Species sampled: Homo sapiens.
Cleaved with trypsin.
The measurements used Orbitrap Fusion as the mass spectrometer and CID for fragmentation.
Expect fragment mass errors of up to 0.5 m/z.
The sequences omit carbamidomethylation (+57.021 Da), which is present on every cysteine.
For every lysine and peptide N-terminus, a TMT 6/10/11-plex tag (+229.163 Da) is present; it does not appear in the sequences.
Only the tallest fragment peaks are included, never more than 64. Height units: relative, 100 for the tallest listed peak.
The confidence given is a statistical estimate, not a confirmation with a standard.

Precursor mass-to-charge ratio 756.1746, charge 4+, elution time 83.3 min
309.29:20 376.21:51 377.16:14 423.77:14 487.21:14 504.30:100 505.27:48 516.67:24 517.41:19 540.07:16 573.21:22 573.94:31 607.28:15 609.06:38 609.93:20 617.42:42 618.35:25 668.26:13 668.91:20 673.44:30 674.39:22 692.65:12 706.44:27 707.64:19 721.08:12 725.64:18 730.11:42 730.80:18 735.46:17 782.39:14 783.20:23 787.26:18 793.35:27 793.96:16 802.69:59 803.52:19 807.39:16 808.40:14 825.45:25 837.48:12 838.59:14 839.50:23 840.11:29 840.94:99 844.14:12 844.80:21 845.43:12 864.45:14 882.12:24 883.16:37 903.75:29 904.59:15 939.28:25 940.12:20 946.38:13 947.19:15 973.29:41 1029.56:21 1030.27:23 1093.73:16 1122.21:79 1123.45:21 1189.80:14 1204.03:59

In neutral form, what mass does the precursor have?
Applying (m/z − 1.00728) × 4 yields 3020.669 Da.

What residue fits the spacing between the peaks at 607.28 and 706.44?
The interval measures 99.16 and matches valine (V), residue mass 99.07.

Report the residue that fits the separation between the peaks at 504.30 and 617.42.
gap=113.12; residue=leucine or isoleucine (L/I); residue mass=113.08

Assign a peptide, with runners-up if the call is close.
- MFVVTGPALAEIDLQELQGYLQK, 99%

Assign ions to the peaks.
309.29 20 y3^2+
376.21 51 y1
377.16 14 y1 isotope
423.77 14 ?
487.21 14 ?
504.30 100 y2
505.27 48 ?
516.67 24 ?
517.41 19 ?
540.07 16 y7^2+
573.21 22 ?
573.94 31 ?
607.28 15 b3
609.06 38 b10^2+
609.93 20 ?
617.42 42 y3
618.35 25 ?
668.26 13 ?
668.91 20 ?
673.44 30 b11^2+
674.39 22 ?
692.65 12 ?
706.44 27 b4
707.64 19 ?
721.08 12 b12-H2O^2+
725.64 18 ?
730.11 42 b12^2+
730.80 18 ?
735.46 17 ?
782.39 14 y11^2+
783.20 23 ?
787.26 18 ?
793.35 27 ?
793.96 16 ?
802.69 59 ?
803.52 19 ?
807.39 16 b5
808.40 14 ?
825.45 25 ?
837.48 12 y5
838.59 14 ?
839.50 23 ?
840.11 29 ?
840.94 99 ?
844.14 12 b14^2+
844.80 21 ?
845.43 12 ?
864.45 14 b6
882.12 24 ?
883.16 37 ?
903.75 29 y13^2+
904.59 15 ?
939.28 25 y14^2+
940.12 20 ?
946.38 13 ?
947.19 15 ?
973.29 41 ?
1029.56 21 ?
1030.27 23 ?
1093.73 16 ?
1122.21 79 ?
1123.45 21 ?
1189.80 14 ?
1204.03 59 ?